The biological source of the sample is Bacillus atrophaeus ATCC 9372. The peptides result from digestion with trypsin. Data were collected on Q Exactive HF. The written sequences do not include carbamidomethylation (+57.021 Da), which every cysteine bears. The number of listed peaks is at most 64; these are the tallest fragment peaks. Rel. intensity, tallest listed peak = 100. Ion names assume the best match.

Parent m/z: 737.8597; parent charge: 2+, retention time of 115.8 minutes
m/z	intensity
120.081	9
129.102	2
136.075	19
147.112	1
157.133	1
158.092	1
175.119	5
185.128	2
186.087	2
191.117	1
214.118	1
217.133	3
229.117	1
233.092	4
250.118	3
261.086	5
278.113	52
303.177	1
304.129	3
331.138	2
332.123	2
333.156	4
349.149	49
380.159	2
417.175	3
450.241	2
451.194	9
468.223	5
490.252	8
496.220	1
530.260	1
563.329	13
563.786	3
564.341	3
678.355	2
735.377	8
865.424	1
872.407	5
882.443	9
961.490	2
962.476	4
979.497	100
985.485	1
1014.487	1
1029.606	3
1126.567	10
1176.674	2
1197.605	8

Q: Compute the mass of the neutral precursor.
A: 1473.705 Da; that is (m/z − 1.00728) times 2.

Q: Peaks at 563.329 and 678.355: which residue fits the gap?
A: The residue matching the gap of 115.026 is aspartate (D), residue mass 115.027.

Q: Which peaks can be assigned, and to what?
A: 175.119 (y1 +R), 303.177 (y2 +Q), 450.241 (y3 +F), 563.329 (y4 +I), 678.355 (y5 +D), 735.377 (y6 +G), 882.443 (y7 +F), 979.497 (y8 +P), 490.252 (y8^2), 1126.567 (y9 +F), 563.786 (y9^2), 1197.605 (y10 +A), 278.113 (b2 +YN), 349.149 (b3 +A), 496.220 (b4 +F), 158.092 (y1-NH3), 865.424 (y7-NH3), 961.490 (y8-H2O), 962.476 (y8-NH3), 261.086 (b2-NH3), 331.138 (b3-H2O), 332.123 (b3-NH3), 250.118 (a2), 468.223 (a4), 186.087 (internal-NA), 229.117 (internal-DI), 333.156 (internal-NAF), 417.175 (internal-PFGD), 530.260 (internal-PFGDI), 120.081 (immonium F), 136.075 (immonium Y)

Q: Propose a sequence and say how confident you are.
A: YNAFPFGDIFQR 0.99

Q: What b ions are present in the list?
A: b2, b3 and b4.